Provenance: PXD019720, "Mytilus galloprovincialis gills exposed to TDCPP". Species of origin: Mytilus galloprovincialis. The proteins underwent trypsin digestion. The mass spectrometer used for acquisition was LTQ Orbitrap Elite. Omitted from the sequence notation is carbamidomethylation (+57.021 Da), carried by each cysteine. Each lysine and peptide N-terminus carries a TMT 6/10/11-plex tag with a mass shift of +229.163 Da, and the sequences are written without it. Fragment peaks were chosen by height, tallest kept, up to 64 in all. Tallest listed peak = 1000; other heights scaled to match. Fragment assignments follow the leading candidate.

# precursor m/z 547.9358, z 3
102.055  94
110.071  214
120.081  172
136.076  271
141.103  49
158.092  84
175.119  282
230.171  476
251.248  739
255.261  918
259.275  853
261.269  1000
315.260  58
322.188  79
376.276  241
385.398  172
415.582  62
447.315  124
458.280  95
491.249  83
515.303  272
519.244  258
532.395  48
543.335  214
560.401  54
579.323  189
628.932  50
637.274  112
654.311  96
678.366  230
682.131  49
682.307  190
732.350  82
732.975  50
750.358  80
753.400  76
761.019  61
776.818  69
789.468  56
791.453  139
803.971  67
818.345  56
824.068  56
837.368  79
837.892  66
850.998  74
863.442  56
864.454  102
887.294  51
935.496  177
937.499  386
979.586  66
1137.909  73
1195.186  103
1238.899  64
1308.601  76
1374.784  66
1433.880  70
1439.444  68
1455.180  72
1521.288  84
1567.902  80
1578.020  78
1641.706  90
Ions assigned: imm E at 102.055, imm Y at 136.076, y1-NH3 at 158.092, y1 at 175.119, intact tag at 230.171, a2 at 491.249, b2 at 519.244, y5 at 637.274, a3 at 654.311, b3 at 682.307, y6-H2O at 732.350, y6 at 750.358, y7 at 863.442
First choice: ECYPLLTCSNR - very high, 99%
Modifications: only the fixed ones; Share of listed intensity explained: 20%; Bonds covered: 6 of 10; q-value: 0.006; Source protein: Uncharacterized protein (MGAL_10B075831, A0A8B6FBQ4); Location: 10-20; Species: Mytilus galloprovincialis; Residues whose order the peaks leave open: E1-C2, T7-N10